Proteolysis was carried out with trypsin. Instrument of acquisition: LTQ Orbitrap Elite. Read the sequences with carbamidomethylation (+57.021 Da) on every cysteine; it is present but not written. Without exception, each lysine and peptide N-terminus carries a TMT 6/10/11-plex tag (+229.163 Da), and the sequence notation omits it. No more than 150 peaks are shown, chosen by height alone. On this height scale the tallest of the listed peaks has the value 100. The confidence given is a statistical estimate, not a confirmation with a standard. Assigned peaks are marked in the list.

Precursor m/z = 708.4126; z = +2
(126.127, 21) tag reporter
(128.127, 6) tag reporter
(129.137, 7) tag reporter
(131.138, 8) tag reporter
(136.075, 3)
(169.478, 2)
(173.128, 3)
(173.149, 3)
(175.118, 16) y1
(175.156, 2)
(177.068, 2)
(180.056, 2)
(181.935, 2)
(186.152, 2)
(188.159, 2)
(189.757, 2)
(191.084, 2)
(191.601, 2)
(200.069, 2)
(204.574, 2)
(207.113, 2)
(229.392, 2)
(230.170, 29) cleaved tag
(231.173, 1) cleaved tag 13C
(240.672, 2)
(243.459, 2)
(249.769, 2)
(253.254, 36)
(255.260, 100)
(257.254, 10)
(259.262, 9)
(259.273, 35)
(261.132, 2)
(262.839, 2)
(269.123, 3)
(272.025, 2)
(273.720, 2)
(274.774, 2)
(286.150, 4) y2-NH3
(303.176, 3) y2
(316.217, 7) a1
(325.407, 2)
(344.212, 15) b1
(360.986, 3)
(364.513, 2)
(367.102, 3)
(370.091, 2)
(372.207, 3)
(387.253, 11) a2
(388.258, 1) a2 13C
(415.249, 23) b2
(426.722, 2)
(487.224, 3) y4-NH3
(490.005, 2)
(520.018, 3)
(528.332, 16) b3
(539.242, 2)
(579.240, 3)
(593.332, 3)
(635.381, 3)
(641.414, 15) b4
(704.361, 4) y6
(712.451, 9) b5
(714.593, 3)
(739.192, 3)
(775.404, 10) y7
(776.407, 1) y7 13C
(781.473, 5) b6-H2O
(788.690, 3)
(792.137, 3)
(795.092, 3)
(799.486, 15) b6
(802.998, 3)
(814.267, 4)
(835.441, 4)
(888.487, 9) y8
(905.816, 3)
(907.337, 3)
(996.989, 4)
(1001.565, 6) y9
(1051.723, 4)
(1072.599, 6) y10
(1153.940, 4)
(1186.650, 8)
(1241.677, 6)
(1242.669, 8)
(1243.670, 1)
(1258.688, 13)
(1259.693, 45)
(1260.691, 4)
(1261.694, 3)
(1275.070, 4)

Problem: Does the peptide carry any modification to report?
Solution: Modifications to report: none.

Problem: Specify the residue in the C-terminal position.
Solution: Arginine, written R.

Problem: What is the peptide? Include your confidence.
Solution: NAILASISNQR
P(correct): 0.99